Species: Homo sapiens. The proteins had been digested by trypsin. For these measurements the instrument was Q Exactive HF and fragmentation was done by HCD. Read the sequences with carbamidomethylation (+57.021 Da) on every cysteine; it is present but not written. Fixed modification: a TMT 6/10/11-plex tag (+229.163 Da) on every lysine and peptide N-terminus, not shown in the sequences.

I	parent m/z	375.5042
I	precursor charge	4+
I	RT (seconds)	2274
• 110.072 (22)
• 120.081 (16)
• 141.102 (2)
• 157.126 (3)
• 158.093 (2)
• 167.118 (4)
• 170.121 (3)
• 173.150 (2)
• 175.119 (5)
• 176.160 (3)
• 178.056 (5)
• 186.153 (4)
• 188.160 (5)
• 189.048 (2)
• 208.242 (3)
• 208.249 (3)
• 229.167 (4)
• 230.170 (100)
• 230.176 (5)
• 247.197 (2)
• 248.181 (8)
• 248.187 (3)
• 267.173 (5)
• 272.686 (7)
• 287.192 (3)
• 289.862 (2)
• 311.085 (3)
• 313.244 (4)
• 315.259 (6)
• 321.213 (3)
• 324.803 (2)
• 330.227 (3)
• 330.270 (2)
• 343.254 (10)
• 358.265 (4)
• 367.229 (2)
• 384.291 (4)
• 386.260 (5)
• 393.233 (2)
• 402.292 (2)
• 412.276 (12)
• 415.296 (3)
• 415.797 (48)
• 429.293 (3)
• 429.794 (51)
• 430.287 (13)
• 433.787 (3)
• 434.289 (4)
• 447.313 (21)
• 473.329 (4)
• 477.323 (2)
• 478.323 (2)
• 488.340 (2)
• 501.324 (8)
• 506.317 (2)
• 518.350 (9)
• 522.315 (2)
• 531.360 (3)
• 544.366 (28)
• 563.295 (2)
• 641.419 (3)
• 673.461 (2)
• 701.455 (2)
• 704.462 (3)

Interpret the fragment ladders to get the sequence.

The neutral mass calculated from the precursor m/z 375.5042 and charge 4+ is 1497.988 Da.

Start at 19.018 (water plus a proton) and follow the y series from the C-terminus:
y2 447.313: +428.295 = perhaps A + K(+229.16) (order unknown)
y3 544.366: +97.053 = P
y4 641.419: +97.053 = P
From the end of the y ladder to the whole peptide (MH+): 857.58 = a gap, not read here

For the b series, read from the N-terminus and start from a proton (1.007):
b1 343.254: +342.247 = L/I with the terminal +229.16
b2 430.287: +87.033 = S
b3 501.324: +71.037 = A

Given the precursor mass, the b ion at 501.324 and the y ion at 641.419 break bonds that are 357.26 apart: K(+229.16)

Putting the steps together: LSAKPP(428.295 Da). This is not a full sequence. Mass does not tell L from I, so L stands for either.

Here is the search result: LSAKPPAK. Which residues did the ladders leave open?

428.295 Da is AK[+229.1629], whose residues add up to 428.295.
Calculated mass 1497.985 Da; observed 1497.988 Da.

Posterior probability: 0.99
Assigned peaks:
* 447.313 = y2
* 544.366 = y3
* 272.686 = y3++
* 641.419 = y4
* 321.213 = y4++
* 343.254 = b1
* 430.287 = b2
* 501.324 = b3
* 429.794 = b4++
* 478.323 = b5++
* 358.265 = y1-H2O
* 412.276 = b2-H2O
* 315.259 = a1
* 402.292 = a2
* 473.329 = a3
* 230.170 = whole tag